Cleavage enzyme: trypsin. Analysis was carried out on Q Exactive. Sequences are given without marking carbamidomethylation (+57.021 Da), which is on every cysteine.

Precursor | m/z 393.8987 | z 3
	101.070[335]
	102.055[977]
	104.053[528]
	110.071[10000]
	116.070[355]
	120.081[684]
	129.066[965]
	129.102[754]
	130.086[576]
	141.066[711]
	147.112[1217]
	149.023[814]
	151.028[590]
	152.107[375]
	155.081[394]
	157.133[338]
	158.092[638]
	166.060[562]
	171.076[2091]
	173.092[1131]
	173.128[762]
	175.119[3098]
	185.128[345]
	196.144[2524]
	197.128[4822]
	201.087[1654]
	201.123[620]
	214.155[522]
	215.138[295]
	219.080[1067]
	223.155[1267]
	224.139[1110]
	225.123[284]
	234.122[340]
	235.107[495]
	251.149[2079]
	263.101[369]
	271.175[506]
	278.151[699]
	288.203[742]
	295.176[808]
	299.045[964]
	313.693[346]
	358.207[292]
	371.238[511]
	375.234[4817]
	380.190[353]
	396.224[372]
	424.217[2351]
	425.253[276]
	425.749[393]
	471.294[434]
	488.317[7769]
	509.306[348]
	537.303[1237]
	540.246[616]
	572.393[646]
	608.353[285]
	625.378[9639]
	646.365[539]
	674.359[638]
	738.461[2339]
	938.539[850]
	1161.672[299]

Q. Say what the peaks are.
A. 175.119 [y1]; 288.203 [y2]; 375.234 [y3]; 488.317 [y4]; 625.378 [y5]; 738.461 [y6]; 938.539 [y8]; 158.092 [y1-NH3]; 271.175 [y2-NH3]; 358.207 [y3-NH3]; 471.294 [y4-NH3]; 608.353 [y5-NH3]; 425.253 [y7-H2O 2+]; 224.139 [b2-H2O]; 225.123 [b2-NH3]; 295.176 [b3-H2O]; 424.217 [b4-H2O]; 537.303 [b5-H2O]; 674.359 [b6-H2O]; 101.070 [a1]; 214.155 [a2]; 157.133 [internal LA-CO]; 173.092 [internal AE-CO]; 173.128 [internal LS-CO]; 185.128 [internal LA]; 201.087 [internal AE]; 201.123 [internal LS]; 223.155 [internal LH-CO]; 251.149 [internal LH]; 380.190 [internal ELH]; 102.055 [imm(E)]; 110.071 [imm(H)]

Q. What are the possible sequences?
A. QLAELHLSIR (0.99)

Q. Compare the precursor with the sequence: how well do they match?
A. Compared with the calculated m/z (393.8997), the error amounts to -2.4 ppm.

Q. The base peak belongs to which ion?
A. At m/z 110.071 the ion is imm(H), which denotes the immonium ion of histidine.